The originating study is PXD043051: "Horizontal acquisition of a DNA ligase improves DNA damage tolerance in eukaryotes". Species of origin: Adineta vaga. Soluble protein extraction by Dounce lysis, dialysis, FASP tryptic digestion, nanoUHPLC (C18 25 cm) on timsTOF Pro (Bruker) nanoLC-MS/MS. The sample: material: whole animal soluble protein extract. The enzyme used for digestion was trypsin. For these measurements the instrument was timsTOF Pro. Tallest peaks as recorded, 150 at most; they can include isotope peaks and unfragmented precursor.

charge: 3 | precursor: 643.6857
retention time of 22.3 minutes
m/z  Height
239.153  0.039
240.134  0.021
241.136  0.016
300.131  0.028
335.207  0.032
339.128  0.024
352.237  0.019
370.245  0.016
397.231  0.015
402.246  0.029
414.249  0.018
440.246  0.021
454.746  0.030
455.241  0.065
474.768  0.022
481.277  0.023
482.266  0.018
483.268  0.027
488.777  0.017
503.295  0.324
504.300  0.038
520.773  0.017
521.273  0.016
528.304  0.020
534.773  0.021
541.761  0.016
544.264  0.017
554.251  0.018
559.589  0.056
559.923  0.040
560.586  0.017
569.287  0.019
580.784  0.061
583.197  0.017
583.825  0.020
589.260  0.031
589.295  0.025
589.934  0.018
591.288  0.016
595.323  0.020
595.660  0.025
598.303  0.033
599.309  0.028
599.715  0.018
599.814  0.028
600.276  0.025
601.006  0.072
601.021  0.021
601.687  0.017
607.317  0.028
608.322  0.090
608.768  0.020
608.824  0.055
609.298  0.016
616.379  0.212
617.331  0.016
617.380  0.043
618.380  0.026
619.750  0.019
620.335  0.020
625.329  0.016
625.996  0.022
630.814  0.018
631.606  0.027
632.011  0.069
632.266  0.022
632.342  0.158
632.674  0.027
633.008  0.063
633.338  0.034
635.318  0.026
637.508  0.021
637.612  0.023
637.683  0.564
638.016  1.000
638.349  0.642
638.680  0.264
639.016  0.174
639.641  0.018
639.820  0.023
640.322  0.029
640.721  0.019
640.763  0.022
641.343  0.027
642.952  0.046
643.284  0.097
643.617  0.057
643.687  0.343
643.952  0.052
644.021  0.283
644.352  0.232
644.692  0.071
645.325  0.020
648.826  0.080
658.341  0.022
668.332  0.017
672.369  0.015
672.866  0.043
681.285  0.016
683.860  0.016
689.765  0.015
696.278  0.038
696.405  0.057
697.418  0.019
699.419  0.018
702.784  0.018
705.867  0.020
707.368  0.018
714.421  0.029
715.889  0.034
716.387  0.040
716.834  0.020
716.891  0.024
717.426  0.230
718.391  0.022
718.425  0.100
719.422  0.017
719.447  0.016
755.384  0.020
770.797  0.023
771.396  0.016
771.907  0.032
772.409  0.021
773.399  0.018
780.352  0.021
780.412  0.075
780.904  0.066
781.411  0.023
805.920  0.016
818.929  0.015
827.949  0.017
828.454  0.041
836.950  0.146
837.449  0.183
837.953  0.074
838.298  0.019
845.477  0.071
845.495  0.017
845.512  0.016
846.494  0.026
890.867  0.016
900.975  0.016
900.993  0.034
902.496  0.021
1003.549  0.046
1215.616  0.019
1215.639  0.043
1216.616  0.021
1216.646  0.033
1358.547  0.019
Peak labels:
239.15  b2-H2O
240.13  b2-NH3
352.24  b3-H2O
370.25  b3
397.23  b7-H2O 2+
402.25  y3
414.25  y7-H2O 2+
454.75  b8-H2O 2+
455.24  b8-NH3 2+
481.28  b4-H2O
482.27  b4-NH3
503.30  y4
504.30  y4 iso1
569.29  b5-NH3
598.30  b11-NH3 2+
608.32  y11 2+
608.82  y11 2+ iso1
616.38  y5
617.38  y5 iso1
618.38  y5 iso2
637.68  p-H2O 3+
638.02  p-NH3 3+
638.35  p-NH3 3+ iso1
638.68  p-NH3 3+ iso2
639.02  p-NH3 3+ iso3
643.69  p 3+
644.02  p 3+ iso1
644.35  p 3+ iso2
644.69  p 3+ iso3
648.83  b12-NH3 2+
672.37  y12 2+
696.41  b6-H2O
699.42  y6-H2O
707.37  y13-NH3 2+
714.42  b6
715.89  y13 2+
716.39  y13 2+ iso1
716.89  y13 2+ iso2
717.43  y6
718.43  y6 iso1
719.42  y6 iso2
771.40  y14-H2O 2+
771.91  y14-NH3 2+
772.41  y14-NH3 2+ iso1
780.41  y14 2+
827.95  y15-H2O 2+
828.45  y7-NH3
836.95  y15 2+
837.45  y15 2+ iso1
837.95  y15 2+ iso2
845.48  y7
900.99  y16 2+
1003.55  y9
1215.64  y11
1216.65  y11 iso1
ID: QKIESKPDGTQTLTINR [confident]
Chemical formula: C81H141N25O29 | Calculated monoisotopic mass: 1928.0327 Da | Explained intensity: 71% | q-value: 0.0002 | Precursor neutral mass: 1928.035 Da | Residues whose order the peaks leave open: P7-D8, G9-T10, I15-R17